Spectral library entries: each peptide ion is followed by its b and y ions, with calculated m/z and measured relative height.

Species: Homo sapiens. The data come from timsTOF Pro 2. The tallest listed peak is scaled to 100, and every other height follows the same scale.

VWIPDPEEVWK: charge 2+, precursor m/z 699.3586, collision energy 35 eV
286.155	100	b2
333.192	24	y2
399.239	11	b3
561.303	6	y4
611.319	11	b5
690.346	5	y5
787.398	24	y6
966.457	19	b8
999.478	54	y8
1112.562	11	y9
1298.642	6	y10

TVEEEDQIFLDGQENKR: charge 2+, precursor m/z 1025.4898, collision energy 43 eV
330.166	82	b3
588.251	100	b5
731.379	74	y6
846.406	48	y7
944.421	20	b8
959.490	48	y8
1106.559	20	y9
1319.600	46	b11

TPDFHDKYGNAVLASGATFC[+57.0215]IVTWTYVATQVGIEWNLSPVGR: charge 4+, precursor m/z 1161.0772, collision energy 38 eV
428.262	35	y4
515.294	100	y5
529.275	37	y9++
585.817	23	y10++
614.328	49	y11++
628.378	17	y6
673.312	42	b12++
727.891	20	y13++
742.421	25	y7
765.373	31	b14++
808.889	26	b15++
837.400	23	b16++
923.442	10	b18++
928.500	41	y8
1057.542	20	y9
1076.991	10	b20++
1133.533	23	b21++
1139.087	19	y20++
1170.627	22	y10
1183.068	47	b22++
1227.648	10	y11
1326.631	55	b24++
1326.716	27	y12
1377.155	50	b25++
1458.687	9	b26++
1458.701	23	b13
1556.782	34	y28++
1658.293	25	b30++

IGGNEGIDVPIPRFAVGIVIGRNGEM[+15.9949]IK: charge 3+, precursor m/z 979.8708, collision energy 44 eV
342.177	73	b4
471.220	13	b5
593.296	30	y5
863.440	30	y7
1173.158	100	b23++
1266.190	30	b25++
1384.250	57	y26++